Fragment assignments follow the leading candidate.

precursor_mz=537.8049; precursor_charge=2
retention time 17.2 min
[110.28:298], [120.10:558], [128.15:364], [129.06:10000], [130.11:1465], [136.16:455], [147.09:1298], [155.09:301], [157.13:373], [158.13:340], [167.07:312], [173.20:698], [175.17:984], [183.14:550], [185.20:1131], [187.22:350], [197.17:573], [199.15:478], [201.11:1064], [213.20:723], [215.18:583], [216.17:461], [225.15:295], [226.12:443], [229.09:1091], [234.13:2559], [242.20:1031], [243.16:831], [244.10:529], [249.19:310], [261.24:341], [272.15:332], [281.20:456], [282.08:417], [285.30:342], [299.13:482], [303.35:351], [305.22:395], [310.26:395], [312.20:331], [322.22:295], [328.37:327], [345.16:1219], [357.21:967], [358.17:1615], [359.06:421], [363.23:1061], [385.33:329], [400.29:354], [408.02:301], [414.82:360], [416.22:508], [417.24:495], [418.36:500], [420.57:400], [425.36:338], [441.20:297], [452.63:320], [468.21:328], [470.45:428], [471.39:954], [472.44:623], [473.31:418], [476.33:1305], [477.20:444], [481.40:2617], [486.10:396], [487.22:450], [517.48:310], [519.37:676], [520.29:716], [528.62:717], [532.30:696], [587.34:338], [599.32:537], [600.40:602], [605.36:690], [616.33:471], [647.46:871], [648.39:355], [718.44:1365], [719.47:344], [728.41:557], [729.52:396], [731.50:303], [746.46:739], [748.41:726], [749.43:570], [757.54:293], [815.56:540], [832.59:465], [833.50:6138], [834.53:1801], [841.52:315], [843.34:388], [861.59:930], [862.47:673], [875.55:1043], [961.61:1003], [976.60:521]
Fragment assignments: 147.09 (y1+ +K), 234.13 (y2+ +S), 363.23 (y3+ +E), 476.33 (y4+ +I), 605.36 (y5+ +E), 718.44 (y6+ +L), 833.50 (y7+ +D), 961.61 (y8+ +K), 481.40 (y8++), 242.20 (b2+ +LK), 357.21 (b3+ +D), 599.32 (b5+ +LE), 841.52 (b7+ +IE), 129.06 (y1-H2O+), 345.16 (y3-H2O+), 587.34 (y5-H2O+), 225.15 (b2-NH3+), 477.20 (y4+ 13C), 719.47 (y6+ 13C), 834.53 (y7+ 13C)
Assignment: LKDLEIESK (0.99)
PTMs: none
Matched intensity: 45%
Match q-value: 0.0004
Protein match: Small ribosomal subunit protein uS2 (rpsB, P57325)
Precursor neutral mass: 1073.595 Da

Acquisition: Species: Buchnera aphidicola str. APS (Acyrthosiphon pisum). Recorded for this sample: strain: APS (symbiont of Acyrthosiphon pisum); material: Buchnera cells isolated from pea aphids; host: Acyrthosiphon pisum line LSR1, 4th instar. Digested with trypsin. The instrument in this experiment was Orbitrap Fusion. Fragment masses are of low resolution, good to about 0.5 m/z.